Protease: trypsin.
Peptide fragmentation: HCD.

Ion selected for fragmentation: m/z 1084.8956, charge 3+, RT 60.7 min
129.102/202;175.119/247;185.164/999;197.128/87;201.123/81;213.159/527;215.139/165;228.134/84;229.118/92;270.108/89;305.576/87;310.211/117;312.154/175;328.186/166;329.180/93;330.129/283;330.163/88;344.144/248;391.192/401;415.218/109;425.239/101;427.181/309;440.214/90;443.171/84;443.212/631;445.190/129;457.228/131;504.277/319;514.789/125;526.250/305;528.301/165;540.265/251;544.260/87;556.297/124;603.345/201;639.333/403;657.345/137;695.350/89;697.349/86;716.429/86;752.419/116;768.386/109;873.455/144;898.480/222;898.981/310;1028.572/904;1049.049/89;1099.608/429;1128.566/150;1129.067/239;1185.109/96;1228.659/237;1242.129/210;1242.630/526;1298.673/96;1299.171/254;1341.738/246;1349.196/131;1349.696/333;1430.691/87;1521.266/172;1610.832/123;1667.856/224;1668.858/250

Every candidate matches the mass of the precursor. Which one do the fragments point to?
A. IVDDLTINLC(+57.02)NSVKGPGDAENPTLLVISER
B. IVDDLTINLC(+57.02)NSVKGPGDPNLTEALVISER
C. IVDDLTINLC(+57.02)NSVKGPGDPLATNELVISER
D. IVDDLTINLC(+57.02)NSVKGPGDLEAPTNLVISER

Candidate D: IVDDLTINLC(+57.02)NSVKGPGDLEAPTNLVISER. Looking at matched b and y ions, we get 20 for A, 20 for B, 20 for C and 23 for D.

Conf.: very strong
Peak labels:
mz,ion
175.119,y(1)
185.164,a(2)
197.128,internal LT-H2O
201.123,internal IS
213.159,b(2)
215.139,internal LT
228.134,internal IN
229.118,internal DL
270.108,internal PGD
312.154,internal DLT-H2O
328.186,b(3)
329.180,internal TIN
330.129,internal VDD
330.163,internal DLT
344.144,internal DDL
391.192,y(3)
415.218,a(4)
443.212,b(4)
445.190,internal DDLT
504.277,y(4)
514.789,y(9)²⁺
528.301,a(5)
556.297,b(5)
603.345,y(5)
639.333,b(6)-H2O
657.345,b(6)
716.429,y(6)
752.419,b(7)-H2O
898.480,y(17)²⁺
898.981,y(17)²⁺ 13C
1028.572,y(9)
1099.608,y(10)
1128.566,y(21)²⁺
1129.067,y(21)²⁺ 13C
1185.109,y(22)²⁺
1228.659,y(11)
1242.129,y(23)²⁺
1242.630,y(23)²⁺ 13C
1298.673,y(24)²⁺
1299.171,y(24)²⁺ 13C
1341.738,y(12)
1349.196,y(25)²⁺
1349.696,y(25)²⁺ 13C
1610.832,y(15)
1667.856,y(16)
1668.858,y(16) 13C